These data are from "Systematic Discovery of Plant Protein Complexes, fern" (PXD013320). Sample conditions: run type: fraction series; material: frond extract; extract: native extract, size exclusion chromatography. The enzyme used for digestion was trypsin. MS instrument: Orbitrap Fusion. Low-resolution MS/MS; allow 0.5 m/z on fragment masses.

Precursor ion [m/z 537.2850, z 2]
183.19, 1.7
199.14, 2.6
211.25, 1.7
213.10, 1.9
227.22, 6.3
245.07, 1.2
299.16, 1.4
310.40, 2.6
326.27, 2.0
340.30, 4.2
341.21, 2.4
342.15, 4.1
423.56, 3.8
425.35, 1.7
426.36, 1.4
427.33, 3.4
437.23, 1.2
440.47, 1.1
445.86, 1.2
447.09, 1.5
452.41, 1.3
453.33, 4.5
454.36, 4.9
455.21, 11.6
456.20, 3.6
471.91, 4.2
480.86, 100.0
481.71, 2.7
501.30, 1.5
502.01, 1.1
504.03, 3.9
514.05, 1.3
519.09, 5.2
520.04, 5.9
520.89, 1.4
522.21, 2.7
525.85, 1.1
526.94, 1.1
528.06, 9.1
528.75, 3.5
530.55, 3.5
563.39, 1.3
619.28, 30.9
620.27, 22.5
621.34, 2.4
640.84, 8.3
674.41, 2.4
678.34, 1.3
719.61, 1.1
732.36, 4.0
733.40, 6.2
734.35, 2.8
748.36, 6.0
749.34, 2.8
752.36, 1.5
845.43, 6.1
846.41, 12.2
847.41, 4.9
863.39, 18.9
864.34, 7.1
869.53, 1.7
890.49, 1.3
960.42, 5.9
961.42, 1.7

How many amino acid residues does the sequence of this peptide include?
Length: 9 residues.

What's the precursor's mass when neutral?
The neutral mass is 1072.555 Da, from (m/z − 1.00728) × 2.

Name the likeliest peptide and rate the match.
LPDEPSLFR
Conf.: almost certain

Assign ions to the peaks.
326.27 [b3], 455.21 [b4], 456.20 [b4 isotope], 480.86 [y8++], 522.21 [y4], 528.06 [prec-H2O++], 619.28 [y5], 748.36 [y6], 749.34 [y6 isotope], 752.36 [b7], 845.43 [y7-H2O], 846.41 [y7-NH3], 847.41 [y7-NH3 isotope], 863.39 [y7], 864.34 [y7 isotope], 960.42 [y8], 961.42 [y8 isotope]

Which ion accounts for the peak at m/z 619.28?
Peak at m/z 619.28, assigned y5: the last 5 residues (PSLFR), charge 1+.